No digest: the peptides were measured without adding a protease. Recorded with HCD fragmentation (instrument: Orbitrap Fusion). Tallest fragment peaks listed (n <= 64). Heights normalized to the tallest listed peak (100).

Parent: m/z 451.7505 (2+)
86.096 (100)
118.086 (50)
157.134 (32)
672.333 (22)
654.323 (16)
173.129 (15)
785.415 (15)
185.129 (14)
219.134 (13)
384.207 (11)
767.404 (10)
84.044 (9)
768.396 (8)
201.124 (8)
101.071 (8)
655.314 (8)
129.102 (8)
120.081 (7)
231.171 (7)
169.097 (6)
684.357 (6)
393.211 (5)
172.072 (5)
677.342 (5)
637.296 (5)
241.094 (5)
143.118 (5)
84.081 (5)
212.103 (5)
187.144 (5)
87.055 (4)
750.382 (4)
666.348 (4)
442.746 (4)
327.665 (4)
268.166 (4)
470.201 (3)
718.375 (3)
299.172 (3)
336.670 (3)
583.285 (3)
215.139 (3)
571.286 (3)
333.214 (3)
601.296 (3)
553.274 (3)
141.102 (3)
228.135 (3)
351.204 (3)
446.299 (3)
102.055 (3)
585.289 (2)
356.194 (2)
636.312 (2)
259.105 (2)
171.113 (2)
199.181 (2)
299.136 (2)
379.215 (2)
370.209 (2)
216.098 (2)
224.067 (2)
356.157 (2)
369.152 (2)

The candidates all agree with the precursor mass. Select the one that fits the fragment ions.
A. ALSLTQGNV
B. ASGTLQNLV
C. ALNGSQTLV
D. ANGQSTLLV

Best fit: C
Matched fragment ions of the b and y series: 4 for A, 5 for B, 9 for C and 4 for D.

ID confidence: 99%
Labelled peaks: y1 118.086; y2 231.171; y7 718.375; b2 185.129; b3 299.172; b4 356.194; b6 571.286; b7 672.333; b8 785.415; b6-H2O 553.274; b7-H2O 654.323; b8-H2O 767.404; b8-NH3 768.396; a2 157.134; precursor-H2O++ 442.746; NG internal 172.072; TL-CO internal 187.144; TL internal 215.139; SQ internal 216.098; LN internal 228.135; NGS-H2O internal 241.094; NGS internal 259.105; immonium Q-NH3 84.044; immonium L/I 86.096; immonium N 87.055; immonium Q 101.071